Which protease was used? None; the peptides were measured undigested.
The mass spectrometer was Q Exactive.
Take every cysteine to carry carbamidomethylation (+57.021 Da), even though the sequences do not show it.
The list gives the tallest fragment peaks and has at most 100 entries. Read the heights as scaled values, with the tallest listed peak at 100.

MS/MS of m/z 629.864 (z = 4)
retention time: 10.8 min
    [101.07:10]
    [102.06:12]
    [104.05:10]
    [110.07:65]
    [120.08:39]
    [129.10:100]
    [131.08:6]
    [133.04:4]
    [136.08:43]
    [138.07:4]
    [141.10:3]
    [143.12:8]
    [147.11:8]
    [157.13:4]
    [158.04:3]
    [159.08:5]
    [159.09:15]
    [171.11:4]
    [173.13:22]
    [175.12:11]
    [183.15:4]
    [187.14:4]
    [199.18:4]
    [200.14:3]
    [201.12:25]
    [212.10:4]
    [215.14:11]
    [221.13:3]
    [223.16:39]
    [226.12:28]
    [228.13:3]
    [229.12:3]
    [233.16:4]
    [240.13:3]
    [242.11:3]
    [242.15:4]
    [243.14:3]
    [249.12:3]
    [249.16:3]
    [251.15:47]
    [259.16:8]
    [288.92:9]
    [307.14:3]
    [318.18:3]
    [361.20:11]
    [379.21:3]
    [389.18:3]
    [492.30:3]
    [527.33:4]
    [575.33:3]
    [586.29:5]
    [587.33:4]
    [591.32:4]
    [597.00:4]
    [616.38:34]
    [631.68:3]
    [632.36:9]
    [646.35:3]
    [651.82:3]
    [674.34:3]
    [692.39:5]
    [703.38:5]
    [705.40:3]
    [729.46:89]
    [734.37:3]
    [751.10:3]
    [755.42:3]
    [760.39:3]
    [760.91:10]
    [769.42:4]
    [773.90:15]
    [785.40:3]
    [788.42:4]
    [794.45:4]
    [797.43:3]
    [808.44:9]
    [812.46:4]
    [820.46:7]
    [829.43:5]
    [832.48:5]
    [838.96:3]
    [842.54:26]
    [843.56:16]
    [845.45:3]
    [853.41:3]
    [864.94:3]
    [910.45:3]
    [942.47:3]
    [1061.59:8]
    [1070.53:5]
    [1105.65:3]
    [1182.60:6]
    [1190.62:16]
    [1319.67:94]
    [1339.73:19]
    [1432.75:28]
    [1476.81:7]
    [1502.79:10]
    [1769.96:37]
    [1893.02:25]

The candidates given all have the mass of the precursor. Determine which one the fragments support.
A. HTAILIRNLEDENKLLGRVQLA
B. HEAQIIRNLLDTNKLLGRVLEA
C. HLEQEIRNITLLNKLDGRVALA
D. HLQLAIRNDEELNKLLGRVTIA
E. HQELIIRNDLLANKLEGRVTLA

HLQLAIRNDEELNKLLGRVTIA, option D. b and y ions matched: 2 for A, 1 for B, 1 for C, 12 for D and 3 for E.

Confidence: very strong
Fragment assignments: y6 = 616.38; y7 = 729.46; y8 = 842.54; b2 = 251.15; b3 = 379.21; b4 = 492.30; b9 = 1061.59; b10 = 1190.62; b11 = 1319.67; b12 = 1432.75; b13(2+) = 773.90; b18(3+) = 705.40; b3-H2O = 361.20; b11-NH3(2+) = 651.82; b14-NH3(2+) = 829.43; b15-H2O = 1769.96; a2 = 223.16; internal LG-CO = 143.12; internal LG = 171.11; internal VT-CO = 173.13; internal TI-CO = 187.14; internal LN-CO = 200.14; internal VT = 201.12; internal TI = 215.14; internal LN = 228.13; internal LQ = 242.15; internal NK = 243.14; immonium Q = 101.07; immonium E = 102.06; immonium H = 110.07